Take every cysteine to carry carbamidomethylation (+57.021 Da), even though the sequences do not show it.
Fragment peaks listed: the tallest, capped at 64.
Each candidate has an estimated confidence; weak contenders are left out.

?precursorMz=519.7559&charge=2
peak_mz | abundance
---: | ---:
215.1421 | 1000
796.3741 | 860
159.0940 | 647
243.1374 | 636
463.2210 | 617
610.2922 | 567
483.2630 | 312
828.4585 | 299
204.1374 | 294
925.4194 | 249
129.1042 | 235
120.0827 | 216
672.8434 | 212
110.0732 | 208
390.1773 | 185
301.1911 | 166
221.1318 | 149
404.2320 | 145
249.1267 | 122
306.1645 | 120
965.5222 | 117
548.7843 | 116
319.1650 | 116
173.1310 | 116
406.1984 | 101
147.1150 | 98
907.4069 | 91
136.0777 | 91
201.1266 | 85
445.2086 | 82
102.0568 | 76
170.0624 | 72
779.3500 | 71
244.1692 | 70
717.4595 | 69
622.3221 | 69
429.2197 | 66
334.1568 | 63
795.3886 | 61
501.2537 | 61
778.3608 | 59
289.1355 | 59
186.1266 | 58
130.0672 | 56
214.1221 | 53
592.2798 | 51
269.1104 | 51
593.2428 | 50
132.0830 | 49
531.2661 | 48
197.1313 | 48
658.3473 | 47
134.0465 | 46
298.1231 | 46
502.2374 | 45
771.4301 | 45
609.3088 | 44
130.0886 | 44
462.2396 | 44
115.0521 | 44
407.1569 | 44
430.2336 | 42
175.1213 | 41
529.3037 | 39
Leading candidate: IEWFGSN[Deamidated]GK
Assignment confidence: high, 99%
Modifications: deamidation on N7 | Monoisotopic mass: 1037.4818 Da | Mass error: +14.8 ppm | Share of listed intensity explained: 64% | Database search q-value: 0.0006 | Neutral mass: 1037.497 Da | Order taken from the database: none
Ion assignments: 102.0568 [imm E] | 120.0827 [imm F] | 129.1042 [y1-H2O] | 130.0886 [y1-NH3] | 147.1150 [y1] | 159.0940 [imm W] | 186.1266 [y2-H2O] | 204.1374 [y2] | 215.1421 [a2] | 243.1374 [b2] | 319.1650 [y3] | 390.1773 [y7-NH3++] | 406.1984 [y4] | 429.2197 [b3] | 445.2086 [y5-H2O] | 463.2210 [y5] | 592.2798 [y6-H2O] | 610.2922 [y6] | 778.3608 [y7-H2O] | 779.3500 [y7-NH3] | 796.3741 [y7] | 907.4069 [y8-H2O] | 925.4194 [y8]

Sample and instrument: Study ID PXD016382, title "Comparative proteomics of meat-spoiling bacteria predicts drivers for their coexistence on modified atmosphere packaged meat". Conditions of this sample: material: bacterial cells; medium: meat simulation medium; time: exponential growth phase. Proteins were digested with trypsin. Recorded with HCD fragmentation (instrument: Q Exactive HF-X).